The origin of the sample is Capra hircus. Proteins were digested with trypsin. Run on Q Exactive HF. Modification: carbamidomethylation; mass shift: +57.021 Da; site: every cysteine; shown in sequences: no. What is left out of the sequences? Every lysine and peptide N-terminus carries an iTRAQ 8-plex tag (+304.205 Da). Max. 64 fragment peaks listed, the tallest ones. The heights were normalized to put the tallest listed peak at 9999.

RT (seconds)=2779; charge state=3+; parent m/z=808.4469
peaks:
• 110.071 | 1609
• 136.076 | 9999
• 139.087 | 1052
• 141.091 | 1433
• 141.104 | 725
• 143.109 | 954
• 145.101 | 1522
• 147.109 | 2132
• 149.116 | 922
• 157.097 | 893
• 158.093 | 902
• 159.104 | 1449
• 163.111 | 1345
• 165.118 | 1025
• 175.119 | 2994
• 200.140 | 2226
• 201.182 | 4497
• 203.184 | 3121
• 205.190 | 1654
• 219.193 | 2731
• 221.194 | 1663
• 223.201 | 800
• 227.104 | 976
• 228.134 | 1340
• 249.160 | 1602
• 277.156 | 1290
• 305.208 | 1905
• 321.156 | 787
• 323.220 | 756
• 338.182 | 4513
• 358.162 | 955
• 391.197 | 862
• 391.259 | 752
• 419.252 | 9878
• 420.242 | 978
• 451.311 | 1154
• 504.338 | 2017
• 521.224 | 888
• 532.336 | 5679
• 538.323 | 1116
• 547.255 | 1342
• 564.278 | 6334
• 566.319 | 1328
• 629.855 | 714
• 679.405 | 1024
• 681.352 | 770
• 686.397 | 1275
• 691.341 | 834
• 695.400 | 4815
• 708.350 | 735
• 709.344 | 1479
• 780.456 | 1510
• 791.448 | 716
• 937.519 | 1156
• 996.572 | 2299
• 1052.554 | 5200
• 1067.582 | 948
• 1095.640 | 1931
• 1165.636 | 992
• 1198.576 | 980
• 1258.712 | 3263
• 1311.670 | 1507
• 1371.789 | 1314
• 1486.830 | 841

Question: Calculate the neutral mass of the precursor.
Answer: The calculation (m/z − 1.00728) × 3 returns 2422.319 Da.

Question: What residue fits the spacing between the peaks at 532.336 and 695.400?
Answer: The gap is 163.064, which matches tyrosine (Y), residue mass 163.063.

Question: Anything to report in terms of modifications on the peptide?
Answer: No.

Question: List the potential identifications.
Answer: NIYLEDIYVKPEYR [very strong, 99%]

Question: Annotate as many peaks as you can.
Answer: imm. Y at 136.076; y1-NH3+ at 158.093; y1+ at 175.119; int. PE at 227.104; int. IY-CO at 249.160; int. IY at 277.156; y2-NH3+ at 321.156; y2+ at 338.182; int. LED at 358.162; a1+ at 391.259; b1+ at 419.252; a2+ at 504.338; int. YLED at 521.224; b2+ at 532.336; y4-NH3+ at 547.255; y4+ at 564.278; y7++ at 629.855; y8++ at 686.397; b3+ at 695.400; b4-NH3+ at 791.448; b5+ at 937.519; y5+ at 996.572; b6+ at 1052.554; y6+ at 1095.640; b7+ at 1165.636; y7+ at 1258.712; b8-NH3+ at 1311.670; y8+ at 1371.789; y9+ at 1486.830

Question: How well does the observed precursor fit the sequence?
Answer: m/z calculated: 808.4525. Resulting error: -7.0 ppm.

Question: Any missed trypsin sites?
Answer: There are none.

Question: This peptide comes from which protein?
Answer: diamine N-acetyltransferase (SAT2, A0A452DXA2), residues 88 to 101.